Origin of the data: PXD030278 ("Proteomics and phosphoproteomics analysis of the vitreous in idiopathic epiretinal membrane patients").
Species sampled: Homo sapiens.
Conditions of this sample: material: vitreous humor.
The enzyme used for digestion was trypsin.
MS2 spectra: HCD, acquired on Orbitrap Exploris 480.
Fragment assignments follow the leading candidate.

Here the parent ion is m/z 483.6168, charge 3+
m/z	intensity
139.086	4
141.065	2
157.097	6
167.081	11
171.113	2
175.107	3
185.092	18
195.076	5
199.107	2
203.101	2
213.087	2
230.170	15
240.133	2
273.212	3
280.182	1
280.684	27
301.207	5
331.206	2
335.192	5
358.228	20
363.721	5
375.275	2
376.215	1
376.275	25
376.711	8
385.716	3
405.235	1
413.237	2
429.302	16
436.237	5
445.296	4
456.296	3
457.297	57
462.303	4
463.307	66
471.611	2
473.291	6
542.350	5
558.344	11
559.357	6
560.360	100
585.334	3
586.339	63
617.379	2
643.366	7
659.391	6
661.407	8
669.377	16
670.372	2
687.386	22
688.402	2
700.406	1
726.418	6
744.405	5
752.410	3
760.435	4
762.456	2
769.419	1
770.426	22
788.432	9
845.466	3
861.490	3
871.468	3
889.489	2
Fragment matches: 376.28 y1 +K[+229.1629], 463.31 y2 +S, 560.36 y3 +P, 280.68 y3^2, 661.41 y4 +T, 331.21 y4^2, 762.46 y5 +T, 301.21 b1 +[+229.1629]-A, 358.23 b2 +G, 457.30 b3 +V, 586.34 b4 +E, 687.39 b5 +T, 788.43 b6 +T, 889.49 b7 +T, 445.30 y2-18, 542.35 y3-18, 669.38 b5-18, 770.43 b6-18, 871.47 b7-18, 273.21 a1, 429.30 a3, 558.34 a4, 659.39 a5, 760.44 a6, 861.49 a7, 157.10 GV internal, 167.08 PS-18 internal, 171.11 TP-28 internal, 175.11 TT-28 internal, 185.09 PS internal, 199.11 TP internal, 203.10 TT internal, 230.17 whole tag
Proposed peptides:
#1 [+229.1629]-AGVETTTPSK[+229.1629] [0.99]
Modified residues: a TMT 6/10/11-plex tag on the N-terminus and a TMT 6/10/11-plex tag on K10
Calculated mass: 1447.8288 Da
Intensity explained: 84%
Cleavages seen: 9 of 9
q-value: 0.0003
Neutral mass: 1447.829 Da
Residues whose order the peaks leave open: none